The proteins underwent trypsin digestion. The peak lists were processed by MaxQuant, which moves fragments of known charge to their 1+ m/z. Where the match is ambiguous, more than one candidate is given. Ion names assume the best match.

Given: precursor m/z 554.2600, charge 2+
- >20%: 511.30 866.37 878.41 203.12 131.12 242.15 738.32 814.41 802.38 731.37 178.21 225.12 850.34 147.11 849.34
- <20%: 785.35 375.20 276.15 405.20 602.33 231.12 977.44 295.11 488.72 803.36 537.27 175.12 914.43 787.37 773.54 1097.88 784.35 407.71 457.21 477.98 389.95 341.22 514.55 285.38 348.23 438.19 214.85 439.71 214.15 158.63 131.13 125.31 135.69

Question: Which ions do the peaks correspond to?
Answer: y(1) at 147.11; y(2) at 276.15; y(3) at 405.20; y(5) at 738.32; y(6) at 866.37; b(2) at 242.15; y(6)-CH4SO at 802.38; y(6)-NH3 at 849.34; y(7)-H2O(2+) at 488.72; b(2)-NH3 at 225.12; a(2) at 214.15; y(6)-NH3 M+1 at 850.34

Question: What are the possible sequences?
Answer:
#1 LQQWM[Oxidation]EEK: 0.99